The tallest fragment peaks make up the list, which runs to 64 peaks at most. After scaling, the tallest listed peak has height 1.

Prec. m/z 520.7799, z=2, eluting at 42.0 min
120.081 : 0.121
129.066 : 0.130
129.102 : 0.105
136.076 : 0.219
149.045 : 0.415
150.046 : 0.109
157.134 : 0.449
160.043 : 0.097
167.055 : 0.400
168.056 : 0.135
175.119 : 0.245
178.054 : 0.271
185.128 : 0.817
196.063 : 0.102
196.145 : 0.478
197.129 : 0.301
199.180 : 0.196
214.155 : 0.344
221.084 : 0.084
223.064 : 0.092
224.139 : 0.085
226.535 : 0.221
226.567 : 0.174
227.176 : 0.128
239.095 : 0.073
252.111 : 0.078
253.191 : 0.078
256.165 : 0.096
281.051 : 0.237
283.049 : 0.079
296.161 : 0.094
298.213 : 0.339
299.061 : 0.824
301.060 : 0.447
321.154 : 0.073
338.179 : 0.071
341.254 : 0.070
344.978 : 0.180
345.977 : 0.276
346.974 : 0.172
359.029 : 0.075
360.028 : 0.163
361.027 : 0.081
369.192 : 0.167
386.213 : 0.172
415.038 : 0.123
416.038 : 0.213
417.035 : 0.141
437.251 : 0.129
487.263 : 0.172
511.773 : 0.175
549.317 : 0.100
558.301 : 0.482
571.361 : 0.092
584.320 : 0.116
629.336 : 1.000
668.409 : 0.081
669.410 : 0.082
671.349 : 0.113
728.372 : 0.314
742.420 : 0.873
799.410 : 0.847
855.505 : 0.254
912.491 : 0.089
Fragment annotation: 175.119: y1, 338.179: y2, 437.251: y3, 584.320: y4, 671.349: y5, 728.372: y6, 799.410: y7, 912.491: y8, 321.154: y2-NH3, 224.139: b2-H2O, 296.161: b3-NH3, 214.155: a2, 511.773: precursor-H2O++, 120.081: imm(F), 136.076: imm(Y)
Likeliest peptide: QIAGSFVYR (prob. 99%)
Modified residues: none
Formula: C48H73N13O13
Matched intensity: 20%
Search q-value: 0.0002
Observed mass: 1039.545 Da
Likely co-fragmented peptide: ALILAATPNR/2 at m/z 520.32, with 185.128: b2, 298.213: b3, 386.213: y3, 487.263: y4, 558.301: y5, 629.336: y6, 742.420: y7, 855.505: y8

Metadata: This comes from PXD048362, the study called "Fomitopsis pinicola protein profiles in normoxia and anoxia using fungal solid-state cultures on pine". Sample species: Fomitopsis pinicola. The proteins had been digested by trypsin. Spectra were acquired on Orbitrap Exploris 480.